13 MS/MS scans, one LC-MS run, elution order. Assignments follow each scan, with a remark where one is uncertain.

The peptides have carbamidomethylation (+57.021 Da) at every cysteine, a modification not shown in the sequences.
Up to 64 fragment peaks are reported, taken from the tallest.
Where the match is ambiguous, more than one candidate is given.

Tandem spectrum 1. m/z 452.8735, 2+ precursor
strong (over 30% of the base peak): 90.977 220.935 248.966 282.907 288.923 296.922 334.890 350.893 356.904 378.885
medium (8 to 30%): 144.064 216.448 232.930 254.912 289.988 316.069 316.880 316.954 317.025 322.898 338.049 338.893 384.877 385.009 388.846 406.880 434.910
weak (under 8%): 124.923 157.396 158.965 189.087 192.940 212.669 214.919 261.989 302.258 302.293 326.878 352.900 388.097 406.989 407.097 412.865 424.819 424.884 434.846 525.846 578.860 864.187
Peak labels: nothing assigned
Shortlist: none found

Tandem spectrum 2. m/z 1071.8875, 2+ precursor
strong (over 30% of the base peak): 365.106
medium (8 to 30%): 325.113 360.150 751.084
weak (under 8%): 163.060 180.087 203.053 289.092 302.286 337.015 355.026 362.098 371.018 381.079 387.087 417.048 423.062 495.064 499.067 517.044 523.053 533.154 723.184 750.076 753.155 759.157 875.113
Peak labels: nothing assigned
Shortlist: none found

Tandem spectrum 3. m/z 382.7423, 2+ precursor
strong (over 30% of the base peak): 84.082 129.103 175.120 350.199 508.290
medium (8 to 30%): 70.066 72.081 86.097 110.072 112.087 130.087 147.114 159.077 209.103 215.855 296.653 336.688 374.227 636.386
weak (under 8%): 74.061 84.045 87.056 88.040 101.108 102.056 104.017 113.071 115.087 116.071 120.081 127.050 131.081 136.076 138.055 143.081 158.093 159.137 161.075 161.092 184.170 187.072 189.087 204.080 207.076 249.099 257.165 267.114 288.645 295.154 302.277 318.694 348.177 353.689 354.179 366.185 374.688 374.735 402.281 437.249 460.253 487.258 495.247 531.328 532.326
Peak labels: nothing assigned
Shortlist: no confident match

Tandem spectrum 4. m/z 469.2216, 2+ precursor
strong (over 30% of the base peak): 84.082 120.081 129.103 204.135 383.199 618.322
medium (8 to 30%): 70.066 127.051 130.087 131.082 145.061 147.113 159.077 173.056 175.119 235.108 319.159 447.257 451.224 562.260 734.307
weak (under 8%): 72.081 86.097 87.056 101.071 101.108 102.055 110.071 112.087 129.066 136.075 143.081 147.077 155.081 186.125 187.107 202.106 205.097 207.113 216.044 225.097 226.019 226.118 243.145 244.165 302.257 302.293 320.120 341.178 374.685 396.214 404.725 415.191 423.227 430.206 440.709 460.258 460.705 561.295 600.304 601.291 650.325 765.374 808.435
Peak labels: nothing assigned
Shortlist: unidentified

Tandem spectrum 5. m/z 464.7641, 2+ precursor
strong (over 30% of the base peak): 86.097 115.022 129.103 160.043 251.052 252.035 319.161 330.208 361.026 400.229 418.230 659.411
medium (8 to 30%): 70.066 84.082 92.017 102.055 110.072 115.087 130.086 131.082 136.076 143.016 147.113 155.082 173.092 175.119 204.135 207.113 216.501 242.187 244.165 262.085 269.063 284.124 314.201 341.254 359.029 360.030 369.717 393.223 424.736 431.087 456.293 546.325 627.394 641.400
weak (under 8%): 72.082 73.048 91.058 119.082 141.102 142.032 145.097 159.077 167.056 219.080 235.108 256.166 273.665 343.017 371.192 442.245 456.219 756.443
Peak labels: {"147.11": "y1", "627.39": "y6", "314.20": "y6^2", "756.44": "y7", "173.09": "b2", "129.10": "y1-H2O", "130.09": "y1-NH3", "369.72": "y7-H2O^2", "155.08": "b2-H2O", "284.12": "b3-H2O", "145.10": "a2", "70.07": "imm(P)", "72.08": "imm(V)", "84.08": "imm(K-NH3)", "102.06": "imm(E)"}
Shortlist:
1. ATEPAGVRK (low, 45%)

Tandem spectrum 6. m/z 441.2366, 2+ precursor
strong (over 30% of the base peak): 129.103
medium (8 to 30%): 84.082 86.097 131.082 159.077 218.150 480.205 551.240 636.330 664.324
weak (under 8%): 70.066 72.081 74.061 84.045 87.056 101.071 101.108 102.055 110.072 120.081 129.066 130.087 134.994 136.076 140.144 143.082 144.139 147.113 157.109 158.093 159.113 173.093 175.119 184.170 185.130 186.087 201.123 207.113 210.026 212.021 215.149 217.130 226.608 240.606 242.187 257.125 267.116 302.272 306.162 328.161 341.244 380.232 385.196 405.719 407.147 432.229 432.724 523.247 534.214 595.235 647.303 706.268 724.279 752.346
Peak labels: nothing assigned
Shortlist: no reliable match

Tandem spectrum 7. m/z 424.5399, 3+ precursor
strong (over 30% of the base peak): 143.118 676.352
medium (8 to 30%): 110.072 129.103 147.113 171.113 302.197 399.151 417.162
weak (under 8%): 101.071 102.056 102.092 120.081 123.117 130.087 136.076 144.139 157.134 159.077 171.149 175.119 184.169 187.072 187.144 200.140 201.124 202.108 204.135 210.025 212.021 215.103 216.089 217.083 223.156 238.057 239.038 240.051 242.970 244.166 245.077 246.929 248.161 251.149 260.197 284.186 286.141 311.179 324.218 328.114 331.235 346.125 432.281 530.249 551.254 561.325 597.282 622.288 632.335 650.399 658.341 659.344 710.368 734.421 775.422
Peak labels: {"147.11": "y1", "248.16": "y2", "551.25": "y9^2", "171.11": "b2", "129.10": "y1-H2O", "130.09": "y1-NH3", "143.12": "a2", "200.14": "a3", "101.07": "imm(Q)", "102.06": "imm(E)", "110.07": "imm(H)"}
Shortlist:
1. GLGEECHQLTK (very low, 30%)
Likely co-fragmented peptide: AVDETAIK [z=2] - y2 260.20, b3 286.14, y3 331.24, y4 432.28, y5 561.33, y6 676.35, y7 775.42

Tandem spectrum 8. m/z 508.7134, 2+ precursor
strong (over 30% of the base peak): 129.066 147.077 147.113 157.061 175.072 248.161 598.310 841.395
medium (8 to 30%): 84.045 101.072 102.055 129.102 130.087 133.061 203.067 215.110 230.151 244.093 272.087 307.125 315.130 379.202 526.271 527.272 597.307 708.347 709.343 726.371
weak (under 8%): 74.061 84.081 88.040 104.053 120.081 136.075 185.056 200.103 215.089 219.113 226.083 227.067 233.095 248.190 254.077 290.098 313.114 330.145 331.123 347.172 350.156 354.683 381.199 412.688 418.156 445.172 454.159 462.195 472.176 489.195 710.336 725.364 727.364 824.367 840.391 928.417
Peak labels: nothing assigned
Shortlist: not identified
A peptide near this m/z would explain some peaks: SSDQAFMTK [z=2] - y1 147.11, b2 175.07, y2 248.16, b3 290.10, y3 379.20, b4 418.16, b5 489.20, y4 526.27, y5 597.31, y6 725.36, y7 840.39

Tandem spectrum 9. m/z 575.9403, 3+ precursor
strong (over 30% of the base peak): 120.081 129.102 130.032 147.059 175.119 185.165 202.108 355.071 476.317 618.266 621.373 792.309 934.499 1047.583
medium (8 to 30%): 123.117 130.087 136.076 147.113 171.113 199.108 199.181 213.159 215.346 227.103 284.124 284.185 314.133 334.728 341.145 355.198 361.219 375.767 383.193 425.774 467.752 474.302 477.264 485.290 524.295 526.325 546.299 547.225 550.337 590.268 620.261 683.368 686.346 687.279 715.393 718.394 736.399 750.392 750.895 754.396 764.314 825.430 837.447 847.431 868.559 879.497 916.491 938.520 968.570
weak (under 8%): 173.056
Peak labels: {"175.12": "y1", "361.22": "y3", "474.30": "y4", "621.37": "y5", "736.40": "y6", "837.45": "y7", "934.50": "y8", "467.75": "y8^2", "792.31": "b6", "718.39": "y6-H2O", "916.49": "y8-H2O", "764.31": "a6", "314.13": "internal-PTD", "120.08": "imm(F)"}
Shortlist:
1. R(me)CETACPTDFLSVR (very high, 98%)
Elemental formula: C71H116N22O24S2
Cleavages seen: 7 of 13
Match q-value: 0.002
Residues the ladder does not order: R1-C6, S12-V13
Likely co-fragmented peptide: VISPEIESGKNVLIAAHGNSLR [z=4] - b2 213.16, y5 546.30, y7 754.40, y8 825.43, y9 938.52

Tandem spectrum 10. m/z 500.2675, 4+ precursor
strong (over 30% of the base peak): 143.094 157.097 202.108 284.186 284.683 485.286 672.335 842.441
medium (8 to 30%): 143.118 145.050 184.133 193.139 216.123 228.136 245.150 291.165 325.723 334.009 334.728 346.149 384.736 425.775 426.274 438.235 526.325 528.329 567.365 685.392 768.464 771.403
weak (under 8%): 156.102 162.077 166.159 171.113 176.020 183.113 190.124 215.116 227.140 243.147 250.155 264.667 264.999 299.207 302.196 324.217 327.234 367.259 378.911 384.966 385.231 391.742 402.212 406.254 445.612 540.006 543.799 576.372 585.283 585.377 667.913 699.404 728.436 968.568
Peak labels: nothing assigned
Shortlist: no reliable match
A peptide near this m/z would explain some peaks: GVAVSFFGSK [z=2] - b2 157.10, b3 228.14, y3 291.17, y4 438.24, y6 672.34, y7 771.40, y8 842.44

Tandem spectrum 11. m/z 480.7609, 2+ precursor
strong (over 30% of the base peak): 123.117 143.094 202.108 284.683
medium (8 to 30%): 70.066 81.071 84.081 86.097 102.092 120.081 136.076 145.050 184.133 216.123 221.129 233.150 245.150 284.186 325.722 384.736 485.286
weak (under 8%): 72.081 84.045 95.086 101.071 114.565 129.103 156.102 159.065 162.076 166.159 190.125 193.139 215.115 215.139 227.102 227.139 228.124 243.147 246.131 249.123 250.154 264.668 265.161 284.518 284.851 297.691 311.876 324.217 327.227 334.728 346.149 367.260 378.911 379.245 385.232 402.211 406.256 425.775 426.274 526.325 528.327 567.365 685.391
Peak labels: nothing assigned
Shortlist: unknown

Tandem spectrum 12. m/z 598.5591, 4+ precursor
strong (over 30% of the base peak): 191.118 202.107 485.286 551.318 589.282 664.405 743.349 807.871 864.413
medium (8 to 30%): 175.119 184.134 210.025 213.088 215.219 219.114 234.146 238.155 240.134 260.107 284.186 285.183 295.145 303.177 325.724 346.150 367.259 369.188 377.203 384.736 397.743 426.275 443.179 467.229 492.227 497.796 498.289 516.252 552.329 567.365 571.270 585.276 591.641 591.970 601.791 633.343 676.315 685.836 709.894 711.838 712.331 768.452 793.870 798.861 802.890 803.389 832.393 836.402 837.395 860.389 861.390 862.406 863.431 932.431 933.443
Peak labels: {"234.15": "y2", "551.32": "y5", "664.41": "y6", "601.79": "b10^2", "685.84": "b12^2", "743.35": "b13^2", "807.87": "b14^2", "864.41": "b15^2", "798.86": "b14-H2O^2", "485.29": "internal-QTRV"}
Shortlist:
1. ERDSTEQTRVPADELLGFLSK (high, 90%)
Elemental formula: C102H167N29O37
Cleavages seen: 7 of 20
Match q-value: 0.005
Residues the ladder does not order: E1-V10, P11-A12, G17-L19, S20-K21

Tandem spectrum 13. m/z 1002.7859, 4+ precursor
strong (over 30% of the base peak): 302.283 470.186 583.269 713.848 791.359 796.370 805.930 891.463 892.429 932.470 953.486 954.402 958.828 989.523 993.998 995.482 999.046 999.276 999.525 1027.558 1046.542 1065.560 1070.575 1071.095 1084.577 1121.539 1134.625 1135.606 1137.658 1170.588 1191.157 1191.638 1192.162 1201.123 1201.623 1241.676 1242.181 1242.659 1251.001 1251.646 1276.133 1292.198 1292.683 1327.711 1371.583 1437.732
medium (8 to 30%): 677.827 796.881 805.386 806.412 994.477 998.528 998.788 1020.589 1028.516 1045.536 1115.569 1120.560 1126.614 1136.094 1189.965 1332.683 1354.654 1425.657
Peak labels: {"1020.59": "y9", "1070.58": "y18^2", "1134.63": "y19^2", "1191.16": "y20^2", "1241.68": "y21^2", "1292.20": "y22^2", "1327.71": "y23^2", "892.43": "b8", "1120.56": "b10", "1354.65": "b12", "677.83": "b12^2", "1425.66": "b13", "805.39": "b15-H2O^2", "998.53": "precursor-NH3^4", "1242.18": "y21^2+i"}
Shortlist:
1. LTFTEKDGIDYAATTIQSNYERIPFLFTVKDLVAK (high, 90%)
Elemental formula: C185H287N43O56
Cleavages seen: 9 of 34
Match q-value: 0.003
Residues the ladder does not order: L1-G8, I9-D10, Y11-A12, S18-L26, F27-K35

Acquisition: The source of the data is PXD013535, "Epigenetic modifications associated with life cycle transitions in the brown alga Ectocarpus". Organism of origin: Ectocarpus siliculosus. Conditions of this sample: strain: Ec32; material: histones from isolated nuclei; extract: acid-extracted histones, SDS-PAGE gel band, protease digest. Cleavage enzyme: trypsin. MS/MS on Q Exactive HF-X, fragmentation by HCD.